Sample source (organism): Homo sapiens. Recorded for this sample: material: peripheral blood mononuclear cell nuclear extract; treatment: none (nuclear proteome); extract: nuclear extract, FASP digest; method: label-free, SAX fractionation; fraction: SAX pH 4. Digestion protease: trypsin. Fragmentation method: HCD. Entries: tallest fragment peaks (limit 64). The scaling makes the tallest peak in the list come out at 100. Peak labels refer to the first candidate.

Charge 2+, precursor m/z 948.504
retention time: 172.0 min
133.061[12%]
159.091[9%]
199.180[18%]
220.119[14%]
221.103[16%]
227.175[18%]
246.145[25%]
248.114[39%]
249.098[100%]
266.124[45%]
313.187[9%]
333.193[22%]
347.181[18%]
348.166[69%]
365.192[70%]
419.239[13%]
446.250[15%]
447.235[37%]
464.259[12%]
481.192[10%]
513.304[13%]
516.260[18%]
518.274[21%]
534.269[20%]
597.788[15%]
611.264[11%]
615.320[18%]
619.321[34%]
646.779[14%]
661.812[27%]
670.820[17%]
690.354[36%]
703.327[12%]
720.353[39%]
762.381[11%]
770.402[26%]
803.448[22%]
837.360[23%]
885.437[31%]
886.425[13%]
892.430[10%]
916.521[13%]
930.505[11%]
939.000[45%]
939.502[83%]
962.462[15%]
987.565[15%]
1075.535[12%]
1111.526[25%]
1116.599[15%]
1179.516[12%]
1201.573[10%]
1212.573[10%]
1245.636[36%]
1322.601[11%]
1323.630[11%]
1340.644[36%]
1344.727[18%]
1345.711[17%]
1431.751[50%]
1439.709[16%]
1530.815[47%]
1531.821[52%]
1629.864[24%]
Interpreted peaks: 333.193 is y2 | 518.274 is y4 | 619.321 is y5 | 690.354 is y6 | 803.448 is y7 | 916.521 is y8 | 987.565 is y9 | 1116.599 is y10 | 1245.636 is y11 | 1344.727 is y12 | 1431.751 is y13 | 1530.815 is y14 | 1629.864 is y15 | 266.124 is b2 | 365.192 is b3 | 464.259 is b4 | 248.114 is b2-H2O | 249.098 is b2-NH3 | 347.181 is b3-H2O | 348.166 is b3-NH3 | 446.250 is b4-H2O | 447.235 is b4-NH3 | 534.269 is b5-NH3 | 762.381 is b7-NH3 | 962.462 is b9-NH3 | 1075.535 is b10-NH3 | 939.000 is precursor-H2O++ | 939.502 is precursor-NH3++ | 199.180 is internal LL-CO | 227.175 is internal LL | 159.091 is W immonium | 1531.821 is y14 M+1
Leading candidate: QHVVSVEEALLATGQWK via the M+1 peak, probability 90%
Modified residues: none | Calculated monoisotopic mass: 1893.9949 Da | Protein: Thrombospondin-1 (THBS1, P07996) | Position in protein: 138-154 | Precursor neutral mass: 1894.993 Da (M+1 peak) | Order not shown by the fragments: Q1-H2, G14-Q15, W16-K17